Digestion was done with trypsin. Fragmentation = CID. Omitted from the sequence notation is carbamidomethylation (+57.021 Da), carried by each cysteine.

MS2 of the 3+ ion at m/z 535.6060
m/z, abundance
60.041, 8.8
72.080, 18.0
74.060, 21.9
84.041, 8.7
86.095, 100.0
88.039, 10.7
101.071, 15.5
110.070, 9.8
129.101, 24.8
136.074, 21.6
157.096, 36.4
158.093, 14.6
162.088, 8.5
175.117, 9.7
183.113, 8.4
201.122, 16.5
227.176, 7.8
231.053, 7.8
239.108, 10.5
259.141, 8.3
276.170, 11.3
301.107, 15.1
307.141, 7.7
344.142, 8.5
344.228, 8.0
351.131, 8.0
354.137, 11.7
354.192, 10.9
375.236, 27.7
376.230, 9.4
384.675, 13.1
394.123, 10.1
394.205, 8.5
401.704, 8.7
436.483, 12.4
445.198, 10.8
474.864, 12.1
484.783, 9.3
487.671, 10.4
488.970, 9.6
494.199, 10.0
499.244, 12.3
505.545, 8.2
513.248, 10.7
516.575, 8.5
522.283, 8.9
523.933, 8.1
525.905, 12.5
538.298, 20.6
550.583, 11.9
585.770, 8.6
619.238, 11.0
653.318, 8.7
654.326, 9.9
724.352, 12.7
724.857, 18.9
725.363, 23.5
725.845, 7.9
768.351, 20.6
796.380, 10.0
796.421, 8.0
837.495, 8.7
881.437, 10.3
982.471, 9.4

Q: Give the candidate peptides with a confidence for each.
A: [+43.0058]-LDTHLTLDDYVTR
Match probability: 90%

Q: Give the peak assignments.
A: 72.08 [imm(V)]; 74.06 [imm(T)]; 86.10 [imm(L/I)]; 88.04 [imm(D)]; 110.07 [imm(H)]; 129.10 [a1]; 136.07 [imm(Y)]; 157.10 [b1]; 158.09 [y1-NH3]; 175.12 [y1]; 183.11 [internal VT-H2O]; 201.12 [internal VT]; 259.14 [y2-NH3]; 276.17 [y2]; 344.14 [internal LDD]; 354.14 [internal DTH]; 375.24 [y3]; 384.68 [y6^2]; 394.12 [internal DDY]; 538.30 [y4]; 653.32 [y5]; 724.35 [b6]; 724.86 [y12^2]; 725.36 [y12^2 isotope]; 768.35 [y6]; 881.44 [y7]; 982.47 [y8]